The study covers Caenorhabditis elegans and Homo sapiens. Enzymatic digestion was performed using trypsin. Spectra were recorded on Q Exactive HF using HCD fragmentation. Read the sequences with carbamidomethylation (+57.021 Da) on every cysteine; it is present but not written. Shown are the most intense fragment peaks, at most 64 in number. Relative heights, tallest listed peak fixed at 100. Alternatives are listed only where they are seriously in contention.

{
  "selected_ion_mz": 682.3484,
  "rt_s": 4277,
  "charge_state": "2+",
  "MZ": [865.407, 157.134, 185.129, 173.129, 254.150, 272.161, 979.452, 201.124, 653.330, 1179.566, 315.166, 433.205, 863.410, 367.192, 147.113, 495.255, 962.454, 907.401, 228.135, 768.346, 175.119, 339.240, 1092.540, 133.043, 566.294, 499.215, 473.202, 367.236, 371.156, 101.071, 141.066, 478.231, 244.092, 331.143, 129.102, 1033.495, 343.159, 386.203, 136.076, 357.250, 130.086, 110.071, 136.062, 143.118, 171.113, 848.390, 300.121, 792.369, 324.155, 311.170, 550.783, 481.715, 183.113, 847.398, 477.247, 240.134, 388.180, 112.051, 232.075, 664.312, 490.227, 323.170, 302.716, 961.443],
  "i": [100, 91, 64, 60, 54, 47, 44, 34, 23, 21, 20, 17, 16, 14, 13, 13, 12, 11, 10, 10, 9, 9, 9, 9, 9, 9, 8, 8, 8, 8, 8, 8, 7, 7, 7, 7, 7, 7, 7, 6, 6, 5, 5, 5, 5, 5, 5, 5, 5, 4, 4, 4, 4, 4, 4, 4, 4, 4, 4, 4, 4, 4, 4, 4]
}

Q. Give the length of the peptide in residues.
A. 13 residues in total.

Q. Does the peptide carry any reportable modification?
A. No modification to report.

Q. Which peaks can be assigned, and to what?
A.
147.113,y1
367.192,y3
495.255,y4
566.294,y5
653.330,y6
768.346,y7
865.407,y8
433.205,y8^2
979.452,y9
490.227,y9^2
1092.540,y10
1179.566,y11
185.129,b2
272.161,b3
129.102,y1-18
130.086,y1-17
477.247,y4-18
478.231,y4-17
847.398,y8-18
848.390,y8-17
961.443,y9-18
481.715,y9-17^2
254.150,b3-18
367.236,b4-18
157.134,a2
173.129,int IS-28
183.113,int IS-18
201.124,int IS
228.135,int IN
300.121,int PDS
315.166,int SIN
371.156,int PDSA
499.215,int PDSAQ
101.071,immonium Q
136.076,immonium Y

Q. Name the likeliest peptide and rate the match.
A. AISINPDSAQGYK (prob. 99%)
Likely interfering peptide: GLCAVAQCESLR, 2+, precursor 682.33. Ions: b2 171.113, y1 175.119, b3 331.143, y5 664.312, y6 792.369, y7 863.410